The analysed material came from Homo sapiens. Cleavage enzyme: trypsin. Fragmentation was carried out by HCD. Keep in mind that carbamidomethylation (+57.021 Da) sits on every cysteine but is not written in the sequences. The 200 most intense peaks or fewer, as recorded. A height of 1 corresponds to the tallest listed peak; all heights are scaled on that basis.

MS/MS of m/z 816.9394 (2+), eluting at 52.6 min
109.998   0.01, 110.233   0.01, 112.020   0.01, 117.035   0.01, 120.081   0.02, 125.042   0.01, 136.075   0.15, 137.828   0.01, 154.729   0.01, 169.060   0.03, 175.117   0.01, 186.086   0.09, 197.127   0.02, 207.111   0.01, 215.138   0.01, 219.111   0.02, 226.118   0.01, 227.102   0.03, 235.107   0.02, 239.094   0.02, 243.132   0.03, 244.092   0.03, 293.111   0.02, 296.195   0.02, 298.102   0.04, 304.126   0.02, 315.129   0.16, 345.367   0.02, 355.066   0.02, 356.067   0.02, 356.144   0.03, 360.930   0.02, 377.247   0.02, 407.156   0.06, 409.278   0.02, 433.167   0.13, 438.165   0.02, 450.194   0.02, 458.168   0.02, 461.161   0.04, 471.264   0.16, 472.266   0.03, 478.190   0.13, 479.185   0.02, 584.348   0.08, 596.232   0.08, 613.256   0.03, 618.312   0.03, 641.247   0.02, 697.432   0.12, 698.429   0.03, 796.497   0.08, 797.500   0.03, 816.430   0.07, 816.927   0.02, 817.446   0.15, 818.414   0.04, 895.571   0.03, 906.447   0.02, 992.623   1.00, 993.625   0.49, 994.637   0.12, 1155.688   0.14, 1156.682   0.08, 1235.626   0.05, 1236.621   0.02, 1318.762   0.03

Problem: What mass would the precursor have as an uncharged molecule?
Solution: The m/z less the proton mass (1.00728), all multiplied by 2, is 1631.864 Da.

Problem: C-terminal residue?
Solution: The residue is arginine (R).

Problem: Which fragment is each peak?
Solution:
- 175.117: y_1 +R
- 471.264: y_5
- 584.348: y_6 +I
- 697.432: y_7 +L
- 796.497: y_8 +V
- 895.571: y_9 +V
- 992.623: y_10 +P
- 1155.688: y_11 +Y
- 1318.762: y_12 +Y
- 186.086: b_2 +AN
- 315.129: b_3 +E
- 478.190: b_4 +Y
- 641.247: b_5 +Y
- 169.060: b_2-NH3
- 298.102: b_3-NH3
- 461.161: b_4-NH3
- 450.194: a_4
- 613.256: a_5
- 197.127: internal PV
- 226.118: internal PAG
- 244.092: internal NE
- 293.111: internal EY
- 296.195: internal PVV
- 407.156: internal NEY
- 409.278: internal PVVL
- 136.075: immonium Y
- 472.266: y_5 iso1
- 698.429: y_7 iso1
- 797.500: y_8 iso1
- 993.625: y_10 iso1
- 994.637: y_10 iso2
- 1156.682: y_11 iso1

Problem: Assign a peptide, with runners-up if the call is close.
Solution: ANEYYPVVLIPAGAR (confidence 99%)

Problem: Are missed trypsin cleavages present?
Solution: No missed cleavages.

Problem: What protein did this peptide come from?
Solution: A disintegrin and metalloproteinase with thrombospondin motifs 18 (ADAMTS18, Q8TE60), residues 761 to 775.